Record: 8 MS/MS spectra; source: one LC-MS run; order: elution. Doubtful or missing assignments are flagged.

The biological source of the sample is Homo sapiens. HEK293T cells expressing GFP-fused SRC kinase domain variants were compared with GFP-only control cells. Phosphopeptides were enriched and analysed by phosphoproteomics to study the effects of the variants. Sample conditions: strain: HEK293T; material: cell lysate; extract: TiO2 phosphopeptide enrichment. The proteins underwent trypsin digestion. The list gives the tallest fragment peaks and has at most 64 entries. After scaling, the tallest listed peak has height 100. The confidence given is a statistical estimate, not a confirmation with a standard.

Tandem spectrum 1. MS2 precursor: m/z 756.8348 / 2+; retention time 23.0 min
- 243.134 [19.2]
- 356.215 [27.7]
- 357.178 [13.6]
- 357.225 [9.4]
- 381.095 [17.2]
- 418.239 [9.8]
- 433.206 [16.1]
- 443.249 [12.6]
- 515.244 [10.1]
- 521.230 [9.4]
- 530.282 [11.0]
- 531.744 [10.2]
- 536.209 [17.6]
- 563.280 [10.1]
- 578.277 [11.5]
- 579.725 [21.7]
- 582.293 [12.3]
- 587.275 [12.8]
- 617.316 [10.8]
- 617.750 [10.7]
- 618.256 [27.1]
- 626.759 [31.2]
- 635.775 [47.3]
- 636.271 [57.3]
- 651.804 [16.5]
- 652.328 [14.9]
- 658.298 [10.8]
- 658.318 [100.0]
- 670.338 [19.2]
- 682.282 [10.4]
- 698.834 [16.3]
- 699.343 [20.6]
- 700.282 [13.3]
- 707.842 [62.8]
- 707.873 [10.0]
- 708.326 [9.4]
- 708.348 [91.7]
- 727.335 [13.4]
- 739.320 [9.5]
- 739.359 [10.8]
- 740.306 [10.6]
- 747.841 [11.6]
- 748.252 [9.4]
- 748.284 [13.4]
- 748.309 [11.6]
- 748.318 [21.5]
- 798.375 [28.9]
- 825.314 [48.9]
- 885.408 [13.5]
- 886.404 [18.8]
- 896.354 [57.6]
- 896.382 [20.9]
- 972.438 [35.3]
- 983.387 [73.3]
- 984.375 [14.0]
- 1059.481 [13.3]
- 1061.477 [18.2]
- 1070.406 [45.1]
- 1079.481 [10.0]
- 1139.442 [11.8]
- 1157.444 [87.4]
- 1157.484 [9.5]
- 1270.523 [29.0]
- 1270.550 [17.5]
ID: LELSSSAS(+79.97)PQEER
Match probability: 0.99
Other contenders: none in contention
Molecular formula: C58H98N17O28P
Protein: Activating molecule in BECN1-regulated autophagy protein 1 (AMBRA1, Q9C0C7)
Organism: Homo sapiens
Peak assignments: 658.318 [y5]; 708.348 [prec-H3PO4++ 13C]; 1157.444 [y10]; 983.387 [y8]; 707.842 [prec-H3PO4++]; 896.354 [y7]; 636.271 [y11++ 13C]; 825.314 [y6]; 635.775 [y11++]; 1070.406 [y9]; 972.438 [y9-H3PO4]; 626.759 [y11-H2O++]; 1270.523 [y11]; 798.375 [y7-H3PO4]; 356.215 [b3]; 748.318 [prec-NH3++]; 670.338 [b7-H2O]; 243.134 [b2]; 433.206 [y3]; 885.408 [y8-H3PO4]; 727.335 [y6-H3PO4]; 700.282 [y12++]; 1059.481 [y10-H3PO4]; 443.249 [b4]; 1139.442 [y10-H2O]; 747.841 [prec-H2O++]; 530.282 [b5]; 617.316 [b6]

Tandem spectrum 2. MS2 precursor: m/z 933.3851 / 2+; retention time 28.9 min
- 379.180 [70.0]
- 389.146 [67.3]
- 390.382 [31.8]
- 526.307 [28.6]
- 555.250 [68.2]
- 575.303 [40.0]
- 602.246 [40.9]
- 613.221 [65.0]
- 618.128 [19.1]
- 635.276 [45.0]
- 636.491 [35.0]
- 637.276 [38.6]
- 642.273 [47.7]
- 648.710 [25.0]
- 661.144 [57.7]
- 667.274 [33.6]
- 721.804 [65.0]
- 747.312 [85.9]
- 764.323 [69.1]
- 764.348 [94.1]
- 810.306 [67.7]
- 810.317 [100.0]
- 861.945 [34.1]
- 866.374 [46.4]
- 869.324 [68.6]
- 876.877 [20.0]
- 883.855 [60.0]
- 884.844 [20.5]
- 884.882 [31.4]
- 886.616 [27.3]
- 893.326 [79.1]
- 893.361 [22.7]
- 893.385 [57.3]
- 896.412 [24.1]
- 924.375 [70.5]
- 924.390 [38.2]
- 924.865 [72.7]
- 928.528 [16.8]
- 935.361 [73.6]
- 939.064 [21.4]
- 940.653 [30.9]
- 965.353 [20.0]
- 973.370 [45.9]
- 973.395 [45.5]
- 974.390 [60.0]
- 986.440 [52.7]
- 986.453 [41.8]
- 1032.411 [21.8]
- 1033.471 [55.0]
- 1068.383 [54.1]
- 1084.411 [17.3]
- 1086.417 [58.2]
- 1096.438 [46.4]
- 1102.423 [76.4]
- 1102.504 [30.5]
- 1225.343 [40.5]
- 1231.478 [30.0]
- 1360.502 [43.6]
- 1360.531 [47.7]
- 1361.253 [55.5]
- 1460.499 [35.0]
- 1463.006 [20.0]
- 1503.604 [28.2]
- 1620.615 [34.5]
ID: VFC(+57.02)VEEEDSESS(+79.97)LQK
Match probability: 0.55
Other contenders: VFC(+57.02)VEEEDSES(+79.97)SLQK 0.30; VFC(+57.02)VEEEDS(+79.97)ESSLQK 0.10
The fragments leave the site open.
Protein: Ribosomal RNA processing protein 1 homolog B (RRP1B, Q14684)
Organism: Homo sapiens
Peak assignments under the best match: 1102.423 [y9]; 924.865 [prec-NH3++]; 924.375 [prec-H2O++]; 379.180 [a3]; 764.323 [b6]; 555.250 [y4]; 810.306 [y13++]; 389.146 [int(C(+57.02)VE)]; 883.855 [y14++]; 642.273 [y5]; 973.395 [y8]; 635.276 [b5]; 1360.502 [y11]; 1460.499 [b12-H2O]; 1231.478 [y10]; 893.361 [b7]; 1084.411 [y9-H2O]

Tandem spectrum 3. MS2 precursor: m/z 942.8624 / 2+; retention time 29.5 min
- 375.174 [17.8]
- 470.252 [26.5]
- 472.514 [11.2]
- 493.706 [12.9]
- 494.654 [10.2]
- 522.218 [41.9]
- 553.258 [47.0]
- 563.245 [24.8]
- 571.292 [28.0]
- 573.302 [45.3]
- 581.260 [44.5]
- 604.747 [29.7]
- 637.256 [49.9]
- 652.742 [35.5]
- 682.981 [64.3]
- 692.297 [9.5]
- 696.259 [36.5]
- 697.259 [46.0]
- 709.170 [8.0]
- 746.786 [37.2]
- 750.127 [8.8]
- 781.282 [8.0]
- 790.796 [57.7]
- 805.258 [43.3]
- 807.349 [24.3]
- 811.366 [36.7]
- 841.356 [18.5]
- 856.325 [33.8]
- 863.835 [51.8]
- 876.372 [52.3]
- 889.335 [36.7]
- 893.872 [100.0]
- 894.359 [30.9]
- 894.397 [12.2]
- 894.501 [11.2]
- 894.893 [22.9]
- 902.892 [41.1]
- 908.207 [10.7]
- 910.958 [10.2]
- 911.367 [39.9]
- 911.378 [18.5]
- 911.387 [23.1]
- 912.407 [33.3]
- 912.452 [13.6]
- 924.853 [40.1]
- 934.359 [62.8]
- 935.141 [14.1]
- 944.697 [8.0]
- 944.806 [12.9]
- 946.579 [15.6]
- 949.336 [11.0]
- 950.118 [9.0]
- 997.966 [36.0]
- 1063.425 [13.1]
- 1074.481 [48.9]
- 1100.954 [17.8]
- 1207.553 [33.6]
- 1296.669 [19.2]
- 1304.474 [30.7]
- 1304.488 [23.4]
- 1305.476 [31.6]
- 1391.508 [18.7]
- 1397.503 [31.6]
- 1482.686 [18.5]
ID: TGFSTSPES(+79.97)PY(+79.97)THWK
Match probability: 0.90
Other contenders: TGFSTSPES(+79.97)PYT(+79.97)HWK 0.05
The fragments leave the site open.
Molecular formula: C79H111N19O31P2
Protein: Protein arginine N-methyltransferase 1 (PRMT1, Q99873)
Organism: Homo sapiens
Peak assignments under the best match: 893.872 [prec-H3PO4++]; 934.359 [prec-NH3++]; 876.372 [b9-H3PO4]; 863.835 [y13++]; 581.260 [b6]; 746.786 [y11++]; 696.259 [y10++]; 652.742 [y9++]; 1305.476 [y9 13C]; 894.359 [y6-NH3]; 1304.474 [y9]; 571.292 [y4]; 470.252 [y3]; 563.245 [b6-H2O]; 807.349 [b8]; 1391.508 [y10]; 911.378 [y6]; 781.282 [y12-H2O++]

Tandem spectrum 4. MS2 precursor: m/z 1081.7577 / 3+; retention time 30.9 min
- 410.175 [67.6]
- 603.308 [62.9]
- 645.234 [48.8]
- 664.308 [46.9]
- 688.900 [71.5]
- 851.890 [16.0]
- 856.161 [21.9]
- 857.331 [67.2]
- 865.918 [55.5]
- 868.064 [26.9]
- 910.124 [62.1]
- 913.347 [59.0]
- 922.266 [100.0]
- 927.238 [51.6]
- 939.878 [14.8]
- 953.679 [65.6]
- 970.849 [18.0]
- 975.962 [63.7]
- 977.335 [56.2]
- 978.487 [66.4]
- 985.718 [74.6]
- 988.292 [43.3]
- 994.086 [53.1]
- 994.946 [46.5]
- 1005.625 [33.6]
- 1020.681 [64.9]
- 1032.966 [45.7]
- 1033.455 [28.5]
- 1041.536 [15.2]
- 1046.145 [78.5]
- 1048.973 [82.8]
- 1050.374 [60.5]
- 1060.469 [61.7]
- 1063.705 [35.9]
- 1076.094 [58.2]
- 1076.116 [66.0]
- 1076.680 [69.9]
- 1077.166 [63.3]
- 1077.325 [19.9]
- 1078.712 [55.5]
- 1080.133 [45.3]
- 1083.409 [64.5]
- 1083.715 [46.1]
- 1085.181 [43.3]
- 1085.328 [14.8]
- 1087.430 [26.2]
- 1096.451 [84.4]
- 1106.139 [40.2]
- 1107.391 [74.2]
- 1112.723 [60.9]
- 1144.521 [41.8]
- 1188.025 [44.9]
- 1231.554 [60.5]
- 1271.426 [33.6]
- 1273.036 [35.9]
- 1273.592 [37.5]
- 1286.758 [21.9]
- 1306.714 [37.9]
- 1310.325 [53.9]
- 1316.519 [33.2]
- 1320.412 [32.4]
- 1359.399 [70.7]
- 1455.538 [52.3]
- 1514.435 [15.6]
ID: DNDDDQS(+79.97)DKGTY(+79.97)TIELENPNSEEVEAR
Match probability: 0.45
Other contenders: DNDDDQS(+79.97)DKGTYT(+79.97)IELENPNSEEVEAR 0.05; another sequence or form 0.50
The fragments leave the site open.
Peak assignments under the best match: 1107.391 [b18++]; 603.308 [y5]; 1050.374 [b17++]; 977.335 [b16-NH3++]; 1144.521 [y10]; 1514.435 [b12]

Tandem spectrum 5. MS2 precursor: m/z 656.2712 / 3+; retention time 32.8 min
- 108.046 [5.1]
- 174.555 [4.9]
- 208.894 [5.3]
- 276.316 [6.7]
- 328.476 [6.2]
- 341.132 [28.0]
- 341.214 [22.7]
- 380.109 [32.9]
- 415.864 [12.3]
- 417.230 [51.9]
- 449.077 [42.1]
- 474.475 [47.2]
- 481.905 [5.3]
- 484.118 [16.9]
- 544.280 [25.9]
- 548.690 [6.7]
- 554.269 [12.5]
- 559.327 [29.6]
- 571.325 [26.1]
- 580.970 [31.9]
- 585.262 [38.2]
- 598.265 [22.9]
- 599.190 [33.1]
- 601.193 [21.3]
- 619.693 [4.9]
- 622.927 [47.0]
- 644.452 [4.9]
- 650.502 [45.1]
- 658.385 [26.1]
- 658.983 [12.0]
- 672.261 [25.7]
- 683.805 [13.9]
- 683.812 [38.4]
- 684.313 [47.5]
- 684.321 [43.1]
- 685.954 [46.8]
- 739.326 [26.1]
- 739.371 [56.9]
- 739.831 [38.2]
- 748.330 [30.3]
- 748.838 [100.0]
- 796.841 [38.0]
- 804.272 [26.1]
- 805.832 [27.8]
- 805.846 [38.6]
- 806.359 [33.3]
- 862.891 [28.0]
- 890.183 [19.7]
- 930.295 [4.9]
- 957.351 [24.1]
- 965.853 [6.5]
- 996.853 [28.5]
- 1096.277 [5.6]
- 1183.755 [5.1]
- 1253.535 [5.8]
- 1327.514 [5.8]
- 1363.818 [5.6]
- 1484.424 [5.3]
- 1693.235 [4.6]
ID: Y(+79.97)LDEDTIY(+79.97)HLQPSGR
Match probability: 0.90
Other contenders: none in contention
Molecular formula: C80H121N21O33P2
Protein: S-adenosylmethionine synthase isoform type-2 (MAT2A, P31153)
Organism: Homo sapiens
Peak assignments: 684.313 [y11++ 13C]; 805.846 [y13++]; 683.812 [y11++]; 739.831 [y12-NH3++]; 796.841 [y13-H2O++]; 748.330 [y12++]; 739.326 [y12-H2O++]; 544.280 [y5]; 601.193 [b4]

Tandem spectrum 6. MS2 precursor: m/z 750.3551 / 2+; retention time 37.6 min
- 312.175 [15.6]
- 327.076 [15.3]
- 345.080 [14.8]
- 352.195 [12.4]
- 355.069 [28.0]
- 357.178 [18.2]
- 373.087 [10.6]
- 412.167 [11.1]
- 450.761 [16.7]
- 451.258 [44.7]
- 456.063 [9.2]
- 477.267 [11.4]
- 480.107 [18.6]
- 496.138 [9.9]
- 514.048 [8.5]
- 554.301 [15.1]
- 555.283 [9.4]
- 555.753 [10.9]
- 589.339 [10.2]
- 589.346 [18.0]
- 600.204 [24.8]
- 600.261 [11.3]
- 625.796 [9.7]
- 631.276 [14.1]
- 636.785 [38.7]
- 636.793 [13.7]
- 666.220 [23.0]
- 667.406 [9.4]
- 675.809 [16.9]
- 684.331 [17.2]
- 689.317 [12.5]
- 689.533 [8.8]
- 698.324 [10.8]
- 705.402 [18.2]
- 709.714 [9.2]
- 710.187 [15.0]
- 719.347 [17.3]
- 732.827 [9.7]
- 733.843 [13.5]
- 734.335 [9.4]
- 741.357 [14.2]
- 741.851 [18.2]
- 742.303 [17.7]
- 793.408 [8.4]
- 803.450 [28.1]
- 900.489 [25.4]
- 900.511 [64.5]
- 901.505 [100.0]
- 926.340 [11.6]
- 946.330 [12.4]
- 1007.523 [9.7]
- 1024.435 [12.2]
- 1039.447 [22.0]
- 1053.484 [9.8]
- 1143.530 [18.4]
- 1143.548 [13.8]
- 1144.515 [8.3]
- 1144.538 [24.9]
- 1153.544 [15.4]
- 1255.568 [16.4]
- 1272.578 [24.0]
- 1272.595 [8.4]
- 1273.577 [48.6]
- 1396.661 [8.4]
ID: NIEY(+79.97)PVDLEISK
Match probability: 0.99
Other contenders: none in contention
Molecular formula: C64H103N14O25P
Protein: Ubiquitin carboxyl-terminal hydrolase 10 (USP10, Q14694)
Organism: Homo sapiens
Peak assignments: 900.511 [y8]; 803.450 [y7]; 1144.538 [y9 13C]; 600.204 [b4]; 1272.578 [y10]; 1143.530 [y9]; 741.851 [prec-NH3++]; 357.178 [b3]; 589.346 [y5]; 684.331 [y11-H2O++]; 450.761 [y8++]; 1255.568 [y10-NH3]; 741.357 [prec-H2O++]; 636.793 [y10++]; 1024.435 [b8]

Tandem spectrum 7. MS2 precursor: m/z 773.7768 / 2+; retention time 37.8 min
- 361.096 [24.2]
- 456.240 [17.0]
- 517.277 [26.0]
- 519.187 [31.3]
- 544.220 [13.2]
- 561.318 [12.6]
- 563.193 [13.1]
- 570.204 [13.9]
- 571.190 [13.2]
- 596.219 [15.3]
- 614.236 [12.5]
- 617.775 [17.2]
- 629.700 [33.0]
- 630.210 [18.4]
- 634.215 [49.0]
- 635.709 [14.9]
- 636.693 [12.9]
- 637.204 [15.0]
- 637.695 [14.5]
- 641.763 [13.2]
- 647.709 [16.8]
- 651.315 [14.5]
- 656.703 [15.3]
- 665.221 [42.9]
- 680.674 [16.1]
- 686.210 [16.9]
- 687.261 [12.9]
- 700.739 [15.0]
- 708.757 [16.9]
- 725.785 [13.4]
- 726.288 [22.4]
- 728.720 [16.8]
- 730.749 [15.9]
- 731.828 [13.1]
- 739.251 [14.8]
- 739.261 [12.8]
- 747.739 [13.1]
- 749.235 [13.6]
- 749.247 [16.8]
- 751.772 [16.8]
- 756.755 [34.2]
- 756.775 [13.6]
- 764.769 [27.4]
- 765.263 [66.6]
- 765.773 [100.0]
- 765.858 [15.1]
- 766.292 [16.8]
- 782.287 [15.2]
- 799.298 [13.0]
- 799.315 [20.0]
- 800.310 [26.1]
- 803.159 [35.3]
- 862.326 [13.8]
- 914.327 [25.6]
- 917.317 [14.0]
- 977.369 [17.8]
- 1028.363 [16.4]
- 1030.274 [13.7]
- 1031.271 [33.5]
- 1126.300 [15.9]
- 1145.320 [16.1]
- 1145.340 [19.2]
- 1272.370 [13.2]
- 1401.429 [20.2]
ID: NNMLQT(+79.97)MDY(+79.97)EK
Match probability: 0.80
Other contenders: another sequence or form 0.20
Peak assignments: 765.263 [y5]; 634.215 [y4]; 519.187 [y3]; 764.769 [prec-H2O++]; 1028.363 [b8]; 782.287 [b6]

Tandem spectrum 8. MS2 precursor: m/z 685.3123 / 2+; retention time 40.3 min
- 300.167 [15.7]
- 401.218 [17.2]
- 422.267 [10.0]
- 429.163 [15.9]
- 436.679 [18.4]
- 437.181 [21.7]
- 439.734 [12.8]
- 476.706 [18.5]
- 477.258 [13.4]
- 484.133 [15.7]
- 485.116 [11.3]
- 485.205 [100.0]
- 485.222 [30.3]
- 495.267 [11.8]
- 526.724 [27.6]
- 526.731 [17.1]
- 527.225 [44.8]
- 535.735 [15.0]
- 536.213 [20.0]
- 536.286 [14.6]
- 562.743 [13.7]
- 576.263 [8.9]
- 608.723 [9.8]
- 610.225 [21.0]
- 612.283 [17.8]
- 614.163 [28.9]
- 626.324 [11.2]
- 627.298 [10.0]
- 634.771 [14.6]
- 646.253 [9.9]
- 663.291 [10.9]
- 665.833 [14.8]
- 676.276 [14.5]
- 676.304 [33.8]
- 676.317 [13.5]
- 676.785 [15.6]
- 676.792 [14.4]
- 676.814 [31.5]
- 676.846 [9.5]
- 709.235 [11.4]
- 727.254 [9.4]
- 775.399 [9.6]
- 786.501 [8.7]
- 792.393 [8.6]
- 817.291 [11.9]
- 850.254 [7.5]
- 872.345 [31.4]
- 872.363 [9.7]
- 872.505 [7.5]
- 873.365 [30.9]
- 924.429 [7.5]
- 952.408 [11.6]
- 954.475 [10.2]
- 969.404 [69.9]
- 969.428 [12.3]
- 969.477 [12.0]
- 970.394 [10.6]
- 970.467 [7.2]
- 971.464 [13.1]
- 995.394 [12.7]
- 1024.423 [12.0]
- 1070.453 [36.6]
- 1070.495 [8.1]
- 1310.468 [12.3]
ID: LWTPPEDY(+79.97)RL
Match probability: 0.90
Other contenders: none in contention
Molecular formula: C61H89N14O20P
Protein: Large ribosomal subunit protein uL13m (MRPL13, Q9BYD1)
Organism: Homo sapiens
Peak assignments: 485.205 [y7++]; 969.404 [y7]; 527.225 [y8-NH3++]; 1070.453 [y8]; 676.304 [prec-H2O++]; 526.724 [y8-H2O++]; 436.679 [y6++]; 401.218 [b3]; 300.167 [b2]; 535.735 [y8++]; 676.792 [prec-NH3++]; 646.253 [y4]; 872.363 [y6]